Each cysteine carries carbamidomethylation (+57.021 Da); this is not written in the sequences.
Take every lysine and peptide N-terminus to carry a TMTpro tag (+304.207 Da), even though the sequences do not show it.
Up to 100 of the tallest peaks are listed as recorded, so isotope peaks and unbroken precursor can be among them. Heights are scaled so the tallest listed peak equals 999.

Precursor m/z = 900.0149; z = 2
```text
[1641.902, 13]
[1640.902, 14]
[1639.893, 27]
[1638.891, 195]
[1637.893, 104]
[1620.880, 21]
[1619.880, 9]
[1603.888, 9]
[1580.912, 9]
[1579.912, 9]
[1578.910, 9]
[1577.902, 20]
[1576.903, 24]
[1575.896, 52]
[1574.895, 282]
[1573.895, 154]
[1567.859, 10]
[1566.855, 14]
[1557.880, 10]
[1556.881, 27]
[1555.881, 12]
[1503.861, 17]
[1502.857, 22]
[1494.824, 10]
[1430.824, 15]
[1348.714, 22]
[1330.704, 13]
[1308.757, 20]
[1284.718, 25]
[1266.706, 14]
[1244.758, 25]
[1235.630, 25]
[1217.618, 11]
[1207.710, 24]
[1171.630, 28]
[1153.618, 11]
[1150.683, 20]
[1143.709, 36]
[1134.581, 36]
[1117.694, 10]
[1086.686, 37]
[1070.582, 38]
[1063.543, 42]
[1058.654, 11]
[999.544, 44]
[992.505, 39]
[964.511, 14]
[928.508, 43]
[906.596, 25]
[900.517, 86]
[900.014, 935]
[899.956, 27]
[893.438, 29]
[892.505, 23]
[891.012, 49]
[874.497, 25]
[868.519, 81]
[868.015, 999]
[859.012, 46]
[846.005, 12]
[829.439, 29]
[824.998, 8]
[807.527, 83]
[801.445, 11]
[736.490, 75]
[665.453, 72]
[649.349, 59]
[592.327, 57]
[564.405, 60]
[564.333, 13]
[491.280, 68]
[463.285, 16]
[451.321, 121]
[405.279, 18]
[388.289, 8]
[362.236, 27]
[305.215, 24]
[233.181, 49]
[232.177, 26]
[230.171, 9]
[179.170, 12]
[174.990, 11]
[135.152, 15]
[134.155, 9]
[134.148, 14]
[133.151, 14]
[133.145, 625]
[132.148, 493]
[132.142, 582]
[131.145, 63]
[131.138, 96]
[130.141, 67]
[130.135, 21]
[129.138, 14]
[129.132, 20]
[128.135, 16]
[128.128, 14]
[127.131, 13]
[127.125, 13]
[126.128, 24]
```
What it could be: {"GETGPM[Oxidation]VAATLK": "secure, 99%"}
Matched intensity: 80%
Bonds covered: 10 of 11
Species: Mus musculus
Neutral mass: 1798.015 Da
Stretches of unproven order: P5-M6
Identified fragments:
126.13: reporter ion
127.13: reporter ion
127.13: reporter ion
128.13: reporter ion
128.14: reporter ion
129.13: reporter ion
129.14: reporter ion
130.14: reporter ion
130.14: reporter ion
131.14: reporter ion
131.15: reporter ion
132.14: reporter ion
132.15: reporter ion
133.15: reporter ion
133.15: reporter ion
134.15: reporter ion
134.16: reporter ion
135.15: reporter ion
305.22: tag ion
362.24: b1
451.32: y1
463.29: a2
491.28: b2
564.33: a3
564.41: y2
592.33: b3
649.35: b4
665.45: y3
736.49: y4
807.53: y5
829.44: b6-CH4SO
868.02: precursor-CH4SO^2
868.52: precursor-CH4SO^2 iso1
891.01: precursor-H2O^2
893.44: b6
900.01: precursor^2
900.52: precursor^2 iso1
906.60: y6
928.51: b7-CH4SO
964.51: a7
992.51: b7
999.54: b8-CH4SO
1063.54: b8
1070.58: b9-CH4SO
1086.69: y8-CH4SO
1134.58: b9
1143.71: y9-CH4SO
1150.68: y8
1171.63: b10-CH4SO
1207.71: y9
1217.62: b10-H2O
1235.63: b10
1244.76: y10-CH4SO
1284.72: b11-CH4SO
1308.76: y10
1330.70: b11-H2O
1348.71: b11

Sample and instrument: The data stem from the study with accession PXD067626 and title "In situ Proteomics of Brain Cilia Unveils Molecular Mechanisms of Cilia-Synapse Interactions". The sample material stems from Mus musculus. Proteins were cut into peptides with trypsin. These are HCD spectra.